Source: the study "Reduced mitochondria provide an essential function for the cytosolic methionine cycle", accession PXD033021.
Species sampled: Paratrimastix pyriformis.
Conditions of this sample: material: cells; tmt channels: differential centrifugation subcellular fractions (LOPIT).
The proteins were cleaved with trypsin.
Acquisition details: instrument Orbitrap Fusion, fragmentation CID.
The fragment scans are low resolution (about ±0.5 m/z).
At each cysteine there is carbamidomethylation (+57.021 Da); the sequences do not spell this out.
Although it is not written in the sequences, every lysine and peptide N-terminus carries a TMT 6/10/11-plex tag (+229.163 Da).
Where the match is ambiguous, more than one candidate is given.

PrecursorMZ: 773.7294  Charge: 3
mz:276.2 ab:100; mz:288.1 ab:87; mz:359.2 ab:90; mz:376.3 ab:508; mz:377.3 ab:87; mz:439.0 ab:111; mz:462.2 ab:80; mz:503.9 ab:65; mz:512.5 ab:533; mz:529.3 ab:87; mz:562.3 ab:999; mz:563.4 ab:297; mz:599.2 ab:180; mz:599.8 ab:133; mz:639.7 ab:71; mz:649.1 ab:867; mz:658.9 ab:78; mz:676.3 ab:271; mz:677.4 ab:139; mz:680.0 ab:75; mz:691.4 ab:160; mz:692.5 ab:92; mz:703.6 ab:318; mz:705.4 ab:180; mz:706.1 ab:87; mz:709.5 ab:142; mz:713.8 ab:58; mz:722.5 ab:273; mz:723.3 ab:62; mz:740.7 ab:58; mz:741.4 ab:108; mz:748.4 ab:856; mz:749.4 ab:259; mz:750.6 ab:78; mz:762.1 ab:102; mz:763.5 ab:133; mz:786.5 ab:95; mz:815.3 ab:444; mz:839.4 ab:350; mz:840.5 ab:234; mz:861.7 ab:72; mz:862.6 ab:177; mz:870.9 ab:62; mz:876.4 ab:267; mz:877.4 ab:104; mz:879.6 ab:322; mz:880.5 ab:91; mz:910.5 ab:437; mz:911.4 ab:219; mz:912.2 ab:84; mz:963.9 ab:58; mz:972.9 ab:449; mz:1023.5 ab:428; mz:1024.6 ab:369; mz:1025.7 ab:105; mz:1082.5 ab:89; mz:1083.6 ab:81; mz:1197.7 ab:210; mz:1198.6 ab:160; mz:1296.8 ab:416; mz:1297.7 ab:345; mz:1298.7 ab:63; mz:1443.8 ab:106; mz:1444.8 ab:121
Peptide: GELFYAN(deam)GDVFQGEWK
Conf.: 90%
Next best: nothing close
Modifications: deamidation on N7
Formula: C103[13C]8H157N21[15N]2O31
Intensity explained: 70%
From protein: Phosphatidylinositol-4-phosphate 5-kinase (PAPYR_4355, A0ABQ8UMC9)
Order not shown by the fragments: G1-L3, N7-G8
Fragment matches:
359.2	y1-NH3
376.3	y1
377.3	y1 iso1
439.0	y5++
512.5	y6++
529.3	b3
562.3	y2
563.4	y2 iso1
599.2	b9++
649.1	b10++
676.3	b4
677.4	b4 iso1
691.4	y3
692.5	y3 iso1
705.4	y10++
722.5	b11++
740.7	y11++
748.4	y4
749.4	y4 iso1
786.5	b12++
815.3	b13++
839.4	b5
840.5	b5 iso1
876.4	y5
877.4	y5 iso1
879.6	b14++
910.5	b6
911.4	b6 iso1
972.9	b15++
1023.5	y6
1082.5	b8
1443.8	b11